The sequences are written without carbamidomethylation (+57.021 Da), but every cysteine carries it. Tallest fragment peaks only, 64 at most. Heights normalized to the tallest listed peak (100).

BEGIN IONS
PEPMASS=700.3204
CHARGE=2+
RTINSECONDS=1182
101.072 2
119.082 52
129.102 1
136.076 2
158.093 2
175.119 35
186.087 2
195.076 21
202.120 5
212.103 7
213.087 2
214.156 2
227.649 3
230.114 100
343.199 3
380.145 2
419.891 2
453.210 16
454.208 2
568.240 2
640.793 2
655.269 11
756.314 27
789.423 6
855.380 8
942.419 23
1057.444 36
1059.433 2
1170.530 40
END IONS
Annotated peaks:
immonium Q	101.07
immonium Y	136.08
y_1-NH3	158.09
y_1	175.12
a_2	202.12
b_2-H2O	212.10
b_2-NH3	213.09
b_2	230.11
b_3	343.20
y_3	453.21
y_4	568.24
y_11-H2O++	640.79
y_5	655.27
y_6	756.31
y_7	855.38
y_8	942.42
y_9	1057.44
y_10	1170.53
Putative peptide: TQIDSVTSDYDR
Chance of being right: 99%
PTMs: none
Elemental formula: C57H90N16O25
Calculated mass: 1398.6263 Da
Precursor error: -0.0 ppm
Backbone bonds with an ion: 9 of 11
Protein's organism: Myxococcus xanthus
Precursor neutral mass: 1398.626 Da
Order not fixed by the main ion series: T1-Q2, Y10-D11

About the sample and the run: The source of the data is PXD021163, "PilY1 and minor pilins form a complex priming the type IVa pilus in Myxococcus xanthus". Sample species: Myxococcus xanthus DK 1622. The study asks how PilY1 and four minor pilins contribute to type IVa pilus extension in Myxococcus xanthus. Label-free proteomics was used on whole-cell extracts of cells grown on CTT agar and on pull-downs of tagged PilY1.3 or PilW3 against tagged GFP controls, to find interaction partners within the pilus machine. Experimental condition: strain: DK1622 derivative. The protease used was trypsin. What were the spectra measured on? Q Exactive.